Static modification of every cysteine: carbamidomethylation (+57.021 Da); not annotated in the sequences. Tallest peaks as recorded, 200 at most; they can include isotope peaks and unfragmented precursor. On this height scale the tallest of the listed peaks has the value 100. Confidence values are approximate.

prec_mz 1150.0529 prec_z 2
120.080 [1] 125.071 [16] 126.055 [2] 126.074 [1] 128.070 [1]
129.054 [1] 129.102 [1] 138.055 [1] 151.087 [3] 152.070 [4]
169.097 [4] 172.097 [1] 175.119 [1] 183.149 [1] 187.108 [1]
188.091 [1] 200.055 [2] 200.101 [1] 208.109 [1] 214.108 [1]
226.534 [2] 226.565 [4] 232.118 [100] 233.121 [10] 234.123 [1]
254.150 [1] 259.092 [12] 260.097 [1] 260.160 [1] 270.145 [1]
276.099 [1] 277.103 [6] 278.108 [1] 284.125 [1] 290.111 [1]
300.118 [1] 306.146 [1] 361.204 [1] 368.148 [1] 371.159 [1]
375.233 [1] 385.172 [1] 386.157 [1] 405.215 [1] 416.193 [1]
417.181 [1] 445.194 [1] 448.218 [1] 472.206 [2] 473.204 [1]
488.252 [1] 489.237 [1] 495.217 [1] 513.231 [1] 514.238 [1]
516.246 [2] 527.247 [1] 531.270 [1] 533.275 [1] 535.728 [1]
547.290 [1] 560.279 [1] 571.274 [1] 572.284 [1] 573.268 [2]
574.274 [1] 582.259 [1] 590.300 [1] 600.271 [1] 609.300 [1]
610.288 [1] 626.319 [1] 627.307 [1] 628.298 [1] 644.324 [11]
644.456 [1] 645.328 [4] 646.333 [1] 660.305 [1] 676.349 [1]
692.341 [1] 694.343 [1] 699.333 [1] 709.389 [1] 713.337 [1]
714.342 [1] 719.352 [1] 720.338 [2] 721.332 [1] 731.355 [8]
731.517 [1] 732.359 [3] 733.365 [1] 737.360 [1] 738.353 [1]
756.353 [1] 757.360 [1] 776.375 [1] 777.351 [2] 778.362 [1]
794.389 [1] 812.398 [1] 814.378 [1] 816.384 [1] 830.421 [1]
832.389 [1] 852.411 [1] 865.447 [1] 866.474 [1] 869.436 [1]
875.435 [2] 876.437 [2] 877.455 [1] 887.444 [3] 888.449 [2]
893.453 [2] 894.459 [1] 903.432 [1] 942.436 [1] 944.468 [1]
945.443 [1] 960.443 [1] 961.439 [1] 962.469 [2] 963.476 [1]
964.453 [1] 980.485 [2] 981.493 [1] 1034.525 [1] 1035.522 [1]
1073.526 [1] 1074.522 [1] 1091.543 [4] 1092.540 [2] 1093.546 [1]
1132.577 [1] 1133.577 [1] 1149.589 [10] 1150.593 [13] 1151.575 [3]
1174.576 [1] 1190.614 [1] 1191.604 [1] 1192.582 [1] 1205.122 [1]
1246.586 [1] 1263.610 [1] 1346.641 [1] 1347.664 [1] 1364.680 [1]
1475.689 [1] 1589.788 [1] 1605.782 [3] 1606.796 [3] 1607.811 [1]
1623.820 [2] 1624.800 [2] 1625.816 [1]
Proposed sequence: QASFVGFGVSPDATQLNVNFNS
Conf.: 60%
Also possible: other, 40%
Neutral mass: 2298.091 Da
Peaks accounted for: b16 (1605.782), b16 13C (1606.796), b9 (893.453), b6-17 (573.268), b10 (980.485), b8-17 (777.351), b10-18 (962.469), b9-18 (875.435), b7-17 (720.338), b5-17 (516.246), b9-18 13C (876.437), b10-18 13C (963.476), b10 13C (981.493), b8 (794.389), b16 13C2 (1607.811), b9 13C (894.459), b5 (533.275), b4-17 (417.181), b8-18 (776.375), b4-18 (416.193), b6-17 13C (574.274), b7 (737.360), b14-18 (1346.641), immonium F (120.080), b13 (1263.610), b7-18 (719.352), b12 (1192.582), b15-17 (1475.689), b6-18 (572.284), b12-18 (1174.576), b13-17 (1246.586), b6 (590.300), b2 (200.101)

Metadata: Species sampled: Fervidobacterium pennivorans DSM 9078. The sample: strain: DSM 9078; genome: CP003260. Digestion: trypsin. What were the spectra measured on? Orbitrap Exploris 480.